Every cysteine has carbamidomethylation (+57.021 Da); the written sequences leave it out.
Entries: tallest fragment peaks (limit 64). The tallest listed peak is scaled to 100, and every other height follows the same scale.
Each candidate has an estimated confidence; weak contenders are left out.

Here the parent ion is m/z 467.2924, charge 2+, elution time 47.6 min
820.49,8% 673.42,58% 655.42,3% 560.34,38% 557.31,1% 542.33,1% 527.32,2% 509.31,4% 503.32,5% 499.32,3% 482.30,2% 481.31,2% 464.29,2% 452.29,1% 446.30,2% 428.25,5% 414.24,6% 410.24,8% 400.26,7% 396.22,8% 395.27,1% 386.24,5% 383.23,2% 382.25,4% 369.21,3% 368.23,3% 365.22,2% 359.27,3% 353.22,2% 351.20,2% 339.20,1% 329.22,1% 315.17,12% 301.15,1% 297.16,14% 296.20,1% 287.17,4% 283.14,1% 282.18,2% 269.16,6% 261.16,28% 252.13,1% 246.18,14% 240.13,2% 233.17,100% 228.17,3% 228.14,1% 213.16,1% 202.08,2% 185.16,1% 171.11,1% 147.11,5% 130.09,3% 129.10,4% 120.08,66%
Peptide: LFLGGSIVK, probability 0.99
Theoretical neutral mass: 932.5695 Da
Share of listed intensity explained: 77%
Protein match: Methanethiol oxidase (SELENBP1, Q13228)
Residues: 349-357
Species: Homo sapiens
Observed mass: 932.570 Da
Order not shown by the fragments: none
Ions assigned:
120.08 → immonium F
129.10 → y1-H2O
130.09 → y1-NH3
147.11 → y1
171.11 → int(LG)
185.16 → int(IV-CO)
202.08 → int(GGS)
213.16 → int(IV)
228.14 → int(LGG)
228.17 → y2-H2O
233.17 → a2
246.18 → y2
261.16 → b2
315.17 → int(LGGS)
359.27 → y3
446.30 → y4
503.32 → y5
542.33 → y6-H2O
557.31 → b6-H2O
560.34 → y6
655.42 → y7-H2O
673.42 → y7
820.49 → y8

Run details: The sample comes from Homo sapiens. Precursor fragmentation: HCD.